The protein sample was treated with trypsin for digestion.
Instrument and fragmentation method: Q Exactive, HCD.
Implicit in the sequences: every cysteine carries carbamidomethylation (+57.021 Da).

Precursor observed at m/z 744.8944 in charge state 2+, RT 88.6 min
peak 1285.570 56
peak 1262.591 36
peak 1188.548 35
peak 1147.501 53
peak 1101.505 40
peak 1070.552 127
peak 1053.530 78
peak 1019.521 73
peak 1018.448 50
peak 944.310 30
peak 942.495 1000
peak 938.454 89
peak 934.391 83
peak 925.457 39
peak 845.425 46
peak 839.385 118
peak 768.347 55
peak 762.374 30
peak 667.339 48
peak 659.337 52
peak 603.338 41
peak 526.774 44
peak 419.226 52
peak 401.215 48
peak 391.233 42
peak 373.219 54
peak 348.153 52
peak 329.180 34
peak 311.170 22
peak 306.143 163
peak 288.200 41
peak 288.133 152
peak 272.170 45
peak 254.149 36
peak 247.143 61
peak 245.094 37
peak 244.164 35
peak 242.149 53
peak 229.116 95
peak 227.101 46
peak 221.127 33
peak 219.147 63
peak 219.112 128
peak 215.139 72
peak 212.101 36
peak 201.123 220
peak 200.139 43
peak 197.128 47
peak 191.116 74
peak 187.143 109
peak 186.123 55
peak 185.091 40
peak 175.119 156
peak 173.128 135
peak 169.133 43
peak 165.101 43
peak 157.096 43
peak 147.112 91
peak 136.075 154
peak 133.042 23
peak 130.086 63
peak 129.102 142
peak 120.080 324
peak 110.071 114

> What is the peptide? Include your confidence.
FASLQPVSNQIER
Confidence: 0.99
Other candidates: -

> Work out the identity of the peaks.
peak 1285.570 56 unassigned
peak 1262.591 36 unassigned
peak 1188.548 35 unassigned
peak 1147.501 53 unassigned
peak 1101.505 40 unassigned
peak 1070.552 127 y9
peak 1053.530 78 y9-NH3
peak 1019.521 73 unassigned
peak 1018.448 50 unassigned
peak 944.310 30 unassigned
peak 942.495 1000 y8
peak 938.454 89 unassigned
peak 934.391 83 unassigned
peak 925.457 39 unassigned
peak 845.425 46 unassigned
peak 839.385 118 unassigned
peak 768.347 55 unassigned
peak 762.374 30 unassigned
peak 667.339 48 unassigned
peak 659.337 52 y5
peak 603.338 41 unassigned
peak 526.774 44 y9-H2O++
peak 419.226 52 b4
peak 401.215 48 b4-H2O
peak 391.233 42 a4
peak 373.219 54 unassigned
peak 348.153 52 unassigned
peak 329.180 34 internal SLQ
peak 311.170 22 internal SLQ-H2O
peak 306.143 163 b3
peak 288.200 41 unassigned
peak 288.133 152 b3-H2O
peak 272.170 45 unassigned
peak 254.149 36 unassigned
peak 247.143 61 unassigned
peak 245.094 37 unassigned
peak 244.164 35 unassigned
peak 242.149 53 internal LQ
peak 229.116 95 unassigned
peak 227.101 46 unassigned
peak 221.127 33 unassigned
peak 219.147 63 unassigned
peak 219.112 128 b2
peak 215.139 72 unassigned
peak 212.101 36 unassigned
peak 201.123 220 internal SL
peak 200.139 43 unassigned
peak 197.128 47 internal PV
peak 191.116 74 a2
peak 187.143 109 unassigned
peak 186.123 55 unassigned
peak 185.091 40 unassigned
peak 175.119 156 y1
peak 173.128 135 internal SL-CO
peak 169.133 43 internal PV-CO
peak 165.101 43 unassigned
peak 157.096 43 unassigned
peak 147.112 91 unassigned
peak 136.075 154 unassigned
peak 133.042 23 unassigned
peak 130.086 63 unassigned
peak 129.102 142 unassigned
peak 120.080 324 imm(F)
peak 110.071 114 unassigned

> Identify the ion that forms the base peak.
Ion y8 is the peak at m/z 942.495: the last 8 residues (PVSNQIER), charge 1+.

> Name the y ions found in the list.
y1, y5, y8 and y9.

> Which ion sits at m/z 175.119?
The ion at m/z 175.119 is y1, corresponding to the last residue (R), charge 1+.